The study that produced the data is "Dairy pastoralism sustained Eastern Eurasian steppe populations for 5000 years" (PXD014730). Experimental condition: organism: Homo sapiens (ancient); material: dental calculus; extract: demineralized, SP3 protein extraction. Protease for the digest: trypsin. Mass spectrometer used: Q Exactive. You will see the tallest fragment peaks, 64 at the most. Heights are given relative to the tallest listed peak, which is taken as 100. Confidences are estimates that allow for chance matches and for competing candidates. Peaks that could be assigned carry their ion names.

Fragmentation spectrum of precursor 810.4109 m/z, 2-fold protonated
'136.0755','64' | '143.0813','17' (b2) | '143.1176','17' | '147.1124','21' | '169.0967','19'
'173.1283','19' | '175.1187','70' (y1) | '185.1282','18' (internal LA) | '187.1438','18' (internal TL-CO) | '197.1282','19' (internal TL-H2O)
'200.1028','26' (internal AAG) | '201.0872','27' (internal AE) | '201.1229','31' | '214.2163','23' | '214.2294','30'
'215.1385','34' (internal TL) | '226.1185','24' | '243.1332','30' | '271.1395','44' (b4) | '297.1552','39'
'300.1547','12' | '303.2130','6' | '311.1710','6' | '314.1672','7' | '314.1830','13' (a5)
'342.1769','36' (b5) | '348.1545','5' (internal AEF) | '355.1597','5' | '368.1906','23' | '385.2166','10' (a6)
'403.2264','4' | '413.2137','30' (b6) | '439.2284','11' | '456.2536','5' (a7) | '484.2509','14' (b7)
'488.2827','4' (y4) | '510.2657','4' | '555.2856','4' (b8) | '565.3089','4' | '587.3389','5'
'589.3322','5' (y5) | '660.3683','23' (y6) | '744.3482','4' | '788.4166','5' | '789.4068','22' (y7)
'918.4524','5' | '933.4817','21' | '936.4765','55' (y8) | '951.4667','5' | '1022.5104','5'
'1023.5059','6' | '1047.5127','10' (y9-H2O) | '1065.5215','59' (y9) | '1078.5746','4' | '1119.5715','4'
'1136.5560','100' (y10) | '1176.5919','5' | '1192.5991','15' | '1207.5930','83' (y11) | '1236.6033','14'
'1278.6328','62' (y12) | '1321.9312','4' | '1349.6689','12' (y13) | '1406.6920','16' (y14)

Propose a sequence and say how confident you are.
AAAGAAAAEFEATLAER (prob. 90%)

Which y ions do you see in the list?
y1, y4, y5, y6, y7, y8, y9, y10, y11, y12, y13 and y14.

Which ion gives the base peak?
The peak at m/z 1136.5560 belongs to y10, i.e. the last 10 residues (AEFEATLAER), charge 1+.

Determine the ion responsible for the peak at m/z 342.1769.
It is b5 at m/z 342.1769: the first 5 residues (AAAGA), charge 1+.

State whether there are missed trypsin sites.
Missed cleavages: none.